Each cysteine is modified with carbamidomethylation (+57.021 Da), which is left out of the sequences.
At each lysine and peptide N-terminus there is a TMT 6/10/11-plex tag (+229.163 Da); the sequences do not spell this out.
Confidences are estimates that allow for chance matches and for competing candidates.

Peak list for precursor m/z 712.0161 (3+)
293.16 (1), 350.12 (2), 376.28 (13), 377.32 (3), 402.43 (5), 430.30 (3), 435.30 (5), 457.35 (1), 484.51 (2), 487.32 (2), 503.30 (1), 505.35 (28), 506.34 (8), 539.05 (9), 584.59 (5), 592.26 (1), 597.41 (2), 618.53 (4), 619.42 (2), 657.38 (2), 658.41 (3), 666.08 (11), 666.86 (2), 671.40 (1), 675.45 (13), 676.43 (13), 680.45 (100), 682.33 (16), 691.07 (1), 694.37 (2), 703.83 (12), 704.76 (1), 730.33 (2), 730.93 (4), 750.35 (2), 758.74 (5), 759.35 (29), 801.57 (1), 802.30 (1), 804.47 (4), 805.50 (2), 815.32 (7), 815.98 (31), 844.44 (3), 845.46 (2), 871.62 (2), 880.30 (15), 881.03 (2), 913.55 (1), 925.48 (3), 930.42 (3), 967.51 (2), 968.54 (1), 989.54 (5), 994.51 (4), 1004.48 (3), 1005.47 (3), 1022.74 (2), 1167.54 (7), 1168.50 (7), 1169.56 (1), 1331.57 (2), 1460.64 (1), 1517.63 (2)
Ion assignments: 376.28 (y1); 505.35 (y2); 618.53 (y3); 675.45 (y4); 804.47 (y5); 967.51 (y6); 658.41 (b4); 844.44 (b5); 1004.48 (b6); 1167.54 (b7); 666.08 (b8++); 758.74 (b10++); 815.32 (b11++); 880.30 (b12++); 487.32 (y2-H2O); 377.32 (y1 M+1); 506.34 (y2 M+1); 619.42 (y3 M+1); 805.50 (y5 M+1)
Call: NAENWCYYEGLEK
Reliability: secure, 99%
Mods: only the fixed ones | Theoretical neutral mass: 2133.0243 Da | Mass error: +1.0 ppm | Bond coverage: 9 of 12 | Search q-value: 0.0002 | Protein: N-alpha-acetyltransferase 16, NatA auxiliary subunit (NAA16, Q6N069) | Position in protein: 254-266 | Taxon: Homo sapiens | Precursor neutral mass: 2133.026 Da | Order taken from the database: N1-N4

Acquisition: The sample originates from Homo sapiens. Experimental condition: run type: fraction series; strain: Jurkat; material: cells; health: T-cell acute lymphoblastic leukemia cell line; time: 4 hours; tmt channels: vehicle (DMSO) x3, ALV1 1 µM, ALV2 1 µM; fraction: 9. The enzyme used for digestion was trypsin. Mass spectrometer: Orbitrap Fusion Lumos. Fragmentation method: CID. Fragment m/z values are accurate only to about 0.5.